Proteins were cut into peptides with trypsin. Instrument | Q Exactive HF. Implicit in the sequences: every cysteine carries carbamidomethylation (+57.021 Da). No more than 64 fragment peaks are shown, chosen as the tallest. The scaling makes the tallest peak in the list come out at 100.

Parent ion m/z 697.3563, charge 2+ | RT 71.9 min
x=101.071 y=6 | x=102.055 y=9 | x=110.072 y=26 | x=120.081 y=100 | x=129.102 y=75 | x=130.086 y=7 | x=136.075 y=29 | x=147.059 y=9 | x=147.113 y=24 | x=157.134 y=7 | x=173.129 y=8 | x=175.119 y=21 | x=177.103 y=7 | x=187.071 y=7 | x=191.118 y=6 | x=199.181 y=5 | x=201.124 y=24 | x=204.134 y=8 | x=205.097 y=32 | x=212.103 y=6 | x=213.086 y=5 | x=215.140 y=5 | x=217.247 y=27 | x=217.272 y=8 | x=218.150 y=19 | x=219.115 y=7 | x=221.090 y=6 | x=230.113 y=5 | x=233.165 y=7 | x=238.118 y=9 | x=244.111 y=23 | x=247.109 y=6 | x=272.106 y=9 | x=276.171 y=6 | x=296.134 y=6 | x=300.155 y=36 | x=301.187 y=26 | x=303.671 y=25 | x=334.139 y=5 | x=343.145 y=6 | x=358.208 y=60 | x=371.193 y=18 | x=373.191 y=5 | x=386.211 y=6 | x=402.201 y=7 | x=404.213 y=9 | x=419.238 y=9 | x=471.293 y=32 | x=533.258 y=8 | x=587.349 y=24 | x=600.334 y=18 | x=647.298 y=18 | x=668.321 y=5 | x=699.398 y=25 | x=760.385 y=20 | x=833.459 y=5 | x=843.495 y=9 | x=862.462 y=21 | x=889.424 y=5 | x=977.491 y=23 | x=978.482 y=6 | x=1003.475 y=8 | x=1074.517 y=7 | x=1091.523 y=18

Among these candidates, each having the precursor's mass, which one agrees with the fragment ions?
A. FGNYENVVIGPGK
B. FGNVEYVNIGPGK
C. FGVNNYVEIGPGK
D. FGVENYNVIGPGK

Option C, FGVNNYVEIGPGK. Series b and y, matched ions: 6 for A, 6 for B, 9 for C and 6 for D.

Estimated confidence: 0.99
What each peak is:
147.113,y1
204.134,y2
301.187,y3
358.208,y4
471.293,y5
600.334,y6
699.398,y7
862.462,y8
205.097,b2
129.102,y1-18
130.086,y1-17
177.103,a2
276.171,a3
212.103,internal GPG
300.155,internal EIG
102.055,immonium E
120.081,immonium F
136.075,immonium Y